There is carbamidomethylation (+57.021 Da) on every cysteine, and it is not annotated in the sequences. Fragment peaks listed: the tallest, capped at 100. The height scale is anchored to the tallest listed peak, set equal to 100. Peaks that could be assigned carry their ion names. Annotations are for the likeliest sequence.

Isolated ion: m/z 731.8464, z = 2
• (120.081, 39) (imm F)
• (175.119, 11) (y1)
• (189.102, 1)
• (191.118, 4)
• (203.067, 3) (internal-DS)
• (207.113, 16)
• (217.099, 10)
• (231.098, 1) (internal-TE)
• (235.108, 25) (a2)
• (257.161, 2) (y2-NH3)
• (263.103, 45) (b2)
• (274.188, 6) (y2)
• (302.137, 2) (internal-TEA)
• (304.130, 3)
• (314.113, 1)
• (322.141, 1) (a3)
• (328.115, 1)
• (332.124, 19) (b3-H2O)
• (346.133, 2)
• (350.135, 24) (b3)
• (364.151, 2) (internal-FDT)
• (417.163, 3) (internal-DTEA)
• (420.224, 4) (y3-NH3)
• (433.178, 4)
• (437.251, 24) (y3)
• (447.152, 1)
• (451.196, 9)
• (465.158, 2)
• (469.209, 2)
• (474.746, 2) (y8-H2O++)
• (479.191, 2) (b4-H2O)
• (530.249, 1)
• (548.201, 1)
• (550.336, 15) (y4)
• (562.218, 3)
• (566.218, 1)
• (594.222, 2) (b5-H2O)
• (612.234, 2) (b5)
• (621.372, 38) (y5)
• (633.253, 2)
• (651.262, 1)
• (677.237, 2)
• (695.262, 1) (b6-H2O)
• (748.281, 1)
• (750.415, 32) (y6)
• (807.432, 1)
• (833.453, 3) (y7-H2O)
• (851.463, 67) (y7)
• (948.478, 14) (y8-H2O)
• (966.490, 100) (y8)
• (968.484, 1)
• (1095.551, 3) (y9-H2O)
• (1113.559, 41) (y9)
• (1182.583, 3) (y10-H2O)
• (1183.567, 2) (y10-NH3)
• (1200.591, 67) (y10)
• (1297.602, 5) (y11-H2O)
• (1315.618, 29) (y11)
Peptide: FDSFDTEAIYVR - 0.99
Chemical formula: C67H95N15O22
Monoisotopic mass: 1461.6776 Da
Precursor mass error: +0.4 ppm
Backbone bonds with an ion: 11 of 11
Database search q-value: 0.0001
Observed mass: 1461.678 Da
Order not shown by the fragments: none

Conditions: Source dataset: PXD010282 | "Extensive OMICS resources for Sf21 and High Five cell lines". Species in the dataset: Spodoptera frugiperda and Trichoplusia ni. Sample conditions: strain: High Five; material: cells; extract: tryptic peptides, high pH reversed-phase prefractionated; method: MaxQuant Andromeda peak list, HCD FTMS. Protein cleavage by trypsin. The peak lists were processed by MaxQuant, which moves fragments of known charge to their 1+ m/z.